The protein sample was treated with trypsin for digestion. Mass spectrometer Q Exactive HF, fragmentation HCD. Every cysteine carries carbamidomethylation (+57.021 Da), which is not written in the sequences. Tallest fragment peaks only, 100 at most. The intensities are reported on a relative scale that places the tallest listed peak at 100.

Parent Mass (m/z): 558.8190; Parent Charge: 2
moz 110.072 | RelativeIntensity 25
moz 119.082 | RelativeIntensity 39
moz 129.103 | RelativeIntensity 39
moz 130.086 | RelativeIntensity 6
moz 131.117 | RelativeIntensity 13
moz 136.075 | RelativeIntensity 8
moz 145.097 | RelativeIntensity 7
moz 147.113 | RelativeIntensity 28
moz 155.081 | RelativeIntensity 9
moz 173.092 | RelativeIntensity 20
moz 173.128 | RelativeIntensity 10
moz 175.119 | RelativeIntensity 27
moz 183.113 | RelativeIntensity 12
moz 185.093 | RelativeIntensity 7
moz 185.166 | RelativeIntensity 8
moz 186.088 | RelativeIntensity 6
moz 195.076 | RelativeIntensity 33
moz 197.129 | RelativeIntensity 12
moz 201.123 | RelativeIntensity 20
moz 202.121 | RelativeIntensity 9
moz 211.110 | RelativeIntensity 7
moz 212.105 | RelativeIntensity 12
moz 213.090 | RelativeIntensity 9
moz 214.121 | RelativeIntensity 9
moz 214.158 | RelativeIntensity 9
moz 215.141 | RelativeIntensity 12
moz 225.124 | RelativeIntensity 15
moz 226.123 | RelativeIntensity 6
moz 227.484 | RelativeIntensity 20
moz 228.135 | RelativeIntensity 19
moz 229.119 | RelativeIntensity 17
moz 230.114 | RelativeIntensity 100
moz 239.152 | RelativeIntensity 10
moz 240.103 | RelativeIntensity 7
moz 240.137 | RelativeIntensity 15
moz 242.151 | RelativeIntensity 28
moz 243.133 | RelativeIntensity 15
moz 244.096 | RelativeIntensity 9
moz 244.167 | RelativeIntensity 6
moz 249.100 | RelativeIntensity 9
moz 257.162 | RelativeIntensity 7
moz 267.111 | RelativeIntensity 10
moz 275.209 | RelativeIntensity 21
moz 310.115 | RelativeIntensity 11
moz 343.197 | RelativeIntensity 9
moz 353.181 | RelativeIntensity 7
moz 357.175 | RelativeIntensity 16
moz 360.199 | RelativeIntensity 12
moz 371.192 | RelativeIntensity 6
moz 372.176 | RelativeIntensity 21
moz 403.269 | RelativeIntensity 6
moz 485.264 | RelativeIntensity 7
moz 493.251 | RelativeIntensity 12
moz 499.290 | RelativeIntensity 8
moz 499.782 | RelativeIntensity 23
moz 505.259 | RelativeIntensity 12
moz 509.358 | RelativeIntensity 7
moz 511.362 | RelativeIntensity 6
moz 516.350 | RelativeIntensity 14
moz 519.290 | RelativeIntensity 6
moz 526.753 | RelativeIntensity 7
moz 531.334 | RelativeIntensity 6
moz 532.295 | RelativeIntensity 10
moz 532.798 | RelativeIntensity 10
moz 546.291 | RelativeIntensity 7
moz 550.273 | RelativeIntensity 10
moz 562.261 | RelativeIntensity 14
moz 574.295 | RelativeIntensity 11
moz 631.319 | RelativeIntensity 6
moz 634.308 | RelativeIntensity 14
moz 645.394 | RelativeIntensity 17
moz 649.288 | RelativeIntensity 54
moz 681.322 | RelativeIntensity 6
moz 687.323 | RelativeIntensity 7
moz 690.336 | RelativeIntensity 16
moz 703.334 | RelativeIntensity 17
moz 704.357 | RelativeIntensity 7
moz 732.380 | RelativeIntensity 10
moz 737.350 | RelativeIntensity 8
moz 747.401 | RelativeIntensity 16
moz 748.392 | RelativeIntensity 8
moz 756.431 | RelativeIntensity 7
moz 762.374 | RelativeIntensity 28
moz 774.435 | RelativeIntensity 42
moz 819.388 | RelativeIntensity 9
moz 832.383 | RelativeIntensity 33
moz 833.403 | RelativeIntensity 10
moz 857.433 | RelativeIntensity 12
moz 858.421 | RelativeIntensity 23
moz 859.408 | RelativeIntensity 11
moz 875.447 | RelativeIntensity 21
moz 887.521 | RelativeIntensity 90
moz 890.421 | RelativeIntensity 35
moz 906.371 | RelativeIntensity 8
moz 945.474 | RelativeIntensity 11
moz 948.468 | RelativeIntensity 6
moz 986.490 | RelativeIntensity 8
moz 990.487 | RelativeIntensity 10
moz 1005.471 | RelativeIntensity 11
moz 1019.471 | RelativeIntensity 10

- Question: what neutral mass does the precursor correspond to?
  1115.623 Da, which is the difference m/z − 1.00728 multiplied by 2.

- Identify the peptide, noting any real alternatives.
  * TQLEELQKK - 0.99

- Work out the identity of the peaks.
  * 147.11 = y1 +K
* 275.21 = y2 +K
* 403.27 = y3 +Q
* 516.35 = y4 +L
* 645.39 = y5 +E
* 774.44 = y6 +E
* 887.52 = y7 +L
* 230.11 = b2 +TQ
* 343.20 = b3 +L
* 129.10 = y1-H2O
* 130.09 = y1-NH3
* 756.43 = y6-H2O
* 499.29 = y8-H2O^2
* 499.78 = y8-NH3^2
* 212.11 = b2-H2O
* 213.09 = b2-NH3
* 202.12 = a2
* 353.18 = int(QLE-H2O)
* 371.19 = int(QLE)
* 372.18 = int(LEE)
* 485.26 = int(LEEL)

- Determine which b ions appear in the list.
  b2 and b3.

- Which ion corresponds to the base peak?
  The m/z 230.114 peak is b2, meaning the first 2 residues (TQ), charge 1+.

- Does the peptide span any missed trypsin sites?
  1 (after K8).

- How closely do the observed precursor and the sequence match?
  That is an error of +4.3 ppm, since the calculated m/z is 558.8166.